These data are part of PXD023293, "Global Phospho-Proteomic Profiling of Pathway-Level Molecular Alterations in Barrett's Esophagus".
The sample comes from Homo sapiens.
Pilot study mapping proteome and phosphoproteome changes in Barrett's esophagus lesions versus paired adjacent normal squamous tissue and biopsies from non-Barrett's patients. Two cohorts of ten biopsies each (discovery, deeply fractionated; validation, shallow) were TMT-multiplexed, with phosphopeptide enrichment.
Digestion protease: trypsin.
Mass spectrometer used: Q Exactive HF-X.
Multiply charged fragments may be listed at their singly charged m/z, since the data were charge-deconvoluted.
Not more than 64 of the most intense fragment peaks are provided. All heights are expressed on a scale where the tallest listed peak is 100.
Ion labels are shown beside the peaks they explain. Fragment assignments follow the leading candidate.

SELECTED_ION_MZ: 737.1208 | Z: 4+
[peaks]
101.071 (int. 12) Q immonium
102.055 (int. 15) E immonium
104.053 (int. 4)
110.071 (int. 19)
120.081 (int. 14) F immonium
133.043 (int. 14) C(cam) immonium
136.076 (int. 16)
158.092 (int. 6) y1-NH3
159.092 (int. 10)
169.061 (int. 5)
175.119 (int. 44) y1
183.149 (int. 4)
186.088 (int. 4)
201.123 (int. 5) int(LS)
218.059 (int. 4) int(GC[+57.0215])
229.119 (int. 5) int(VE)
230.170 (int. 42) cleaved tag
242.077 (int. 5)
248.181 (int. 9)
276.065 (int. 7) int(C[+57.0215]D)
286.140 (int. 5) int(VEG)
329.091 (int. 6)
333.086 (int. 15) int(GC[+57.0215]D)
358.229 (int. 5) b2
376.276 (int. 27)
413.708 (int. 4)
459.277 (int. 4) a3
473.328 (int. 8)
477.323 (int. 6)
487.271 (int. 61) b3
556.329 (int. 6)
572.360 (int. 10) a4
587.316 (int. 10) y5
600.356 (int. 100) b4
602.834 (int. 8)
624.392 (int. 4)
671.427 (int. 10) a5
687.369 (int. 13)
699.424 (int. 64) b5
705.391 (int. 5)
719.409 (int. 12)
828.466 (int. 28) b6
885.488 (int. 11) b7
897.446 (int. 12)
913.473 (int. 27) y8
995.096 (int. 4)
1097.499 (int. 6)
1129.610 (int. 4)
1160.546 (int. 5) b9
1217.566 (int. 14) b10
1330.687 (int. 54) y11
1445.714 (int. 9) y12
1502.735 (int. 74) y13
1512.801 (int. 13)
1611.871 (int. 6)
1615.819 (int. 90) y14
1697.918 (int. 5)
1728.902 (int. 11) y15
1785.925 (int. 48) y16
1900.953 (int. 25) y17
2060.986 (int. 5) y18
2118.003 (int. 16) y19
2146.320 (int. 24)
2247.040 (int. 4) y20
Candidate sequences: {"[+229.1629]-GAELVEGC[+57.0215]DGILGDNFRPTQPLSDR": "high"}
Elemental formula: C122[13C]4H202N35[15N]O43S | Theoretical neutral mass: 2944.4552 Da | Share of listed intensity explained: 78% | Bond coverage: 16 of 24 | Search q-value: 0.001 | Protein: Carbonic anhydrase-related protein (CA8, P35219) | Measured neutral mass: 2944.454 Da | Residues the ladder does not order: G1-A2, N15-R17, P18-Q20, P21-D24